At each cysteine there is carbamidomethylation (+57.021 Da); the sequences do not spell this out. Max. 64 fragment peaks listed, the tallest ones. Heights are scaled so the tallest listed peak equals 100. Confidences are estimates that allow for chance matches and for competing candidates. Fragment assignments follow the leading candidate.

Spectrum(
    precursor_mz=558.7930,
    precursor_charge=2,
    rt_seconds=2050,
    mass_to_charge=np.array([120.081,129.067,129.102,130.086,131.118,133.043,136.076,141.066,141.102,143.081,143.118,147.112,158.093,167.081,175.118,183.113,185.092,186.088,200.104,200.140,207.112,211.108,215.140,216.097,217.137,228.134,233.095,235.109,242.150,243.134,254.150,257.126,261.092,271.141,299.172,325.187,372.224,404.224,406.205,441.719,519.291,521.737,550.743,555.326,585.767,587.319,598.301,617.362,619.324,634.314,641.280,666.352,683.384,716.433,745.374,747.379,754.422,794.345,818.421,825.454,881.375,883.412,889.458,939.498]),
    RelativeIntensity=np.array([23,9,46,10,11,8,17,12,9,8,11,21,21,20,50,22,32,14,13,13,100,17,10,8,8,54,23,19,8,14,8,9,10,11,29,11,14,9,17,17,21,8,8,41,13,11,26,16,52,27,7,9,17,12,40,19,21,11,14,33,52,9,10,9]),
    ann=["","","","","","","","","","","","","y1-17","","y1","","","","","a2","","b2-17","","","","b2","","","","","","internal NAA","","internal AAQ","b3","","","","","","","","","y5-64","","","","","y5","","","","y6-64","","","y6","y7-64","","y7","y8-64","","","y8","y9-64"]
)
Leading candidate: LNAAQPM(ox)LSR - 0.98
Modifications: oxidation on M7
Formula: C46H81N15O15S
Monoisotopic mass: 1115.5757 Da
Mass error: -3.8 ppm
From protein: Adenylosuccinate lyase (purB, Q1LJ47)
Protein positions: 162-171
Protein's organism: Cupriavidus metallidurans
Observed mass: 1115.571 Da
Stretches of unproven order: L1-N2, P6-S9
Apparently also in the isolation window: SFSCDLSGSR/2 at m/z 558.24, with b2 = 235.11, y4 = 406.21, y5 = 519.29, y6 = 634.31, y7 = 794.35, y8 = 881.38

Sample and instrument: The specimen is from Cupriavidus metallidurans CH34. Sample conditions: medium: Tris-buffered mineral salt medium with sodium gluconate. Proteolysis was carried out with trypsin. Peptides were fragmented with HCD and the spectra were recorded on Orbitrap Exploris 480.